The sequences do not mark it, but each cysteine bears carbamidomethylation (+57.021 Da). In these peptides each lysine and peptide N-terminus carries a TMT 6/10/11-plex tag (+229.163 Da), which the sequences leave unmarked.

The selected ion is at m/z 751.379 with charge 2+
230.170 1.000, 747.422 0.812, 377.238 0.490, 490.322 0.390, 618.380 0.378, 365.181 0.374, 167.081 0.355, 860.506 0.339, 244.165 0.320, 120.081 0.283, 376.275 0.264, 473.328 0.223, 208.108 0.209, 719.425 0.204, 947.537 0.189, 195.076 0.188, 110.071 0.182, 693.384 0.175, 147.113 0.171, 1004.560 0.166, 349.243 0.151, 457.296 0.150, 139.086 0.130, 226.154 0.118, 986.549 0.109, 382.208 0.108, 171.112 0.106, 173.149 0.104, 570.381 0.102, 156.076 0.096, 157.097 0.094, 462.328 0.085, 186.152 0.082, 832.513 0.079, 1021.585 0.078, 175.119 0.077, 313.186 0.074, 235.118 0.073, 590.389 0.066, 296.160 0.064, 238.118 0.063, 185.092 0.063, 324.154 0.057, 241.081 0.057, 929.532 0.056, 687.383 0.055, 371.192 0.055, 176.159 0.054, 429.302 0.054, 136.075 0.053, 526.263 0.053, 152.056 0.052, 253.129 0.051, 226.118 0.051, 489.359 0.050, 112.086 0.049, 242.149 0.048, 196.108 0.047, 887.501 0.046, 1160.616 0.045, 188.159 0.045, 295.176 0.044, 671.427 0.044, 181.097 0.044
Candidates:
1) FS(ph)PNEQNK 95%
Modified residues: phosphorylation on S2 | Cleavages seen: 5 of 7 | Species: Staphylococcus aureus | Residues the ladder does not order: S2-N4
Peak labels: immonium F 120.081 | whole tag 230.170 | a1 349.243 | y1 376.275 | b1 377.238 | y2 490.322 | y3 618.380 | y4 747.422

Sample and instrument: organism=Homo sapiens. The study asks how pancreatic cancer cells adapt to pharmacologic inhibition of the amino acid transporter LAT1. MIA PaCa-2 cells were treated with the LAT1 inhibitor JPH203, and a second experiment combined it with the AKT inhibitor MK-2206. Each experiment is one TMT-multiplexed set: the phosphoproteomics set was enriched by IMAC and run as several fractions, and the combination set was run as two runs. Digestion was done with trypsin. Acquisition was done on Q Exactive.